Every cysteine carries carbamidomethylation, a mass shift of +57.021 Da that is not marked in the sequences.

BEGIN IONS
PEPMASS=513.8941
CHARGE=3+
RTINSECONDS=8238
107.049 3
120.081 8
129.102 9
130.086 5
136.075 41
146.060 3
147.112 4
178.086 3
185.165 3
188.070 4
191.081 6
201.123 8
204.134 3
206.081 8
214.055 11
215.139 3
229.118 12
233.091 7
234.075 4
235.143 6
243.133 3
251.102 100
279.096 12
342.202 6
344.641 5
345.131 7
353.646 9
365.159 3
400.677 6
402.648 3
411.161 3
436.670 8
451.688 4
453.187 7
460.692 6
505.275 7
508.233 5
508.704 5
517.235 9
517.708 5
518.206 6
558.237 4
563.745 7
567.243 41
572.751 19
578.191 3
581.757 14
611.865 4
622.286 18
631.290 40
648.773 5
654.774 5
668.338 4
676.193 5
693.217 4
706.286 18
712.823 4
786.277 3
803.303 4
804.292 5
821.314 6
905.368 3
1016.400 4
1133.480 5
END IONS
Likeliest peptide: DYVELVDYGPFGK + a calcium ion in place of two protons (+37.947 Da) (site open) [90%]
What each peak is: 120.081 F immonium, 129.102 y1-18, 130.086 y1-17, 136.075 Y immonium, 147.112 y1, 201.123 int. VE-28, 204.134 y2, 215.139 int. EL-28, 229.118 int. VE, 243.133 int. EL, 251.102 a2, 279.096 b2, 342.202 int. VEL, 402.648 y7-17(2+), 411.161 y7(2+), 451.688 y8-18(2+), 460.692 y8(2+), 505.275 y5, 508.233 y9-18(2+), 517.235 y9(2+), 572.751 y10-18(2+), 581.757 y10(2+), 622.286 y11-18(2+), 631.290 y11(2+), 668.338 y6, 712.823 y12(2+), 803.303 y7-18, 804.292 y7-17, 821.314 y7

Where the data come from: Experimental condition: organism: microbial mat metagenome (Epsilon- and Gammaproteobacteria); material: filamentous microbial biofilm; setting: shallow-water marine gas vent, about 3 m depth; extract: total protein, Laemmli buffer and urea, in-gel trypsin digest; method: label-free nanoLC-MS/MS, C18, Q Exactive HF, data-dependent acquisition. Digestion of the proteins employed trypsin.